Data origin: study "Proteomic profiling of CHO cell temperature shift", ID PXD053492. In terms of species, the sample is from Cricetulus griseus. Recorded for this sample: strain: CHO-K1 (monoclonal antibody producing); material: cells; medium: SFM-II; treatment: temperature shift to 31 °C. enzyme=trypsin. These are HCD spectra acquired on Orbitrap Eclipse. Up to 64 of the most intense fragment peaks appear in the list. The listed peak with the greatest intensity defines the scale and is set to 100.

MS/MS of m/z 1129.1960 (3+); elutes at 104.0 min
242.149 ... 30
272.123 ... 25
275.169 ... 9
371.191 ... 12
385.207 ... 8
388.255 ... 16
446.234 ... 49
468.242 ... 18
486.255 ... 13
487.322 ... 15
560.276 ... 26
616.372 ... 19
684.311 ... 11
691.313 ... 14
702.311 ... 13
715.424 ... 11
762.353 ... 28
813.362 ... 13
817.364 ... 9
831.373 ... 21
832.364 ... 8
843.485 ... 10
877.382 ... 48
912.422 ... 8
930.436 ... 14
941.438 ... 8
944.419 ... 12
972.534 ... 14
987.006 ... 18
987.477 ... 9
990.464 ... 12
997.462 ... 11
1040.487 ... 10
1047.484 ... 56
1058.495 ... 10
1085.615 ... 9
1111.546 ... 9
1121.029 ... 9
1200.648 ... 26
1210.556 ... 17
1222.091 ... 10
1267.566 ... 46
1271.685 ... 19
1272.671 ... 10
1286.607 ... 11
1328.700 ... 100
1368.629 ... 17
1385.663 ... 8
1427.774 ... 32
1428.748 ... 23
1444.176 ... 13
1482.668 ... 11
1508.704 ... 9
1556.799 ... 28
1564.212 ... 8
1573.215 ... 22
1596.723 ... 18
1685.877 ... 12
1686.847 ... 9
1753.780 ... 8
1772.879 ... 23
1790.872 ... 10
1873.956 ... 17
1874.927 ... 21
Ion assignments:
y4 446.234
y5 560.276
y6 691.313
y7 762.353
y8 877.382
y9 990.464
y10 1047.484
y11 1210.556
y12 1267.566
y13 1368.629
y14 1482.668
y15 1596.723
b2 242.149
b3 371.191
b8 944.419
b12 1385.663
y18-H2O++ 941.438
y21-NH3++ 1121.029
y29-NH3++ 1564.212
b9-NH3 1040.487
b16-NH3 1772.879
Top candidate: LQEESDLELAKETFGVNNTGYGIDAMNPSSR, 99%
Mods: none; Chemical formula: C143H225N39O54S; Backbone bonds with an ion: 16 of 30; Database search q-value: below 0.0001; Protein: Eukaryotic translation initiation factor 3 subunit J (Eif3j, A0A8C2LMG5); Protein's organism: Cricetulus griseus; Measured neutral mass: 3384.566 Da; Order not fixed by the main ion series: L1-Q2, E4-E8, L9-E12, T13-V16, P28-R31
Another precursor seems to contribute: EAALTSEEVGADLEQVEVLQK (2+, m/z 1129.57): b3 272.123, y2 275.169, b4 385.207, y3 388.255, b5 486.255, y4 487.322, b8 831.373, b9 930.436, y8 972.534, b11 1058.495, y9 1085.615, y10 1200.648, y11 1271.685, b13 1286.607, y12 1328.700, y13 1427.774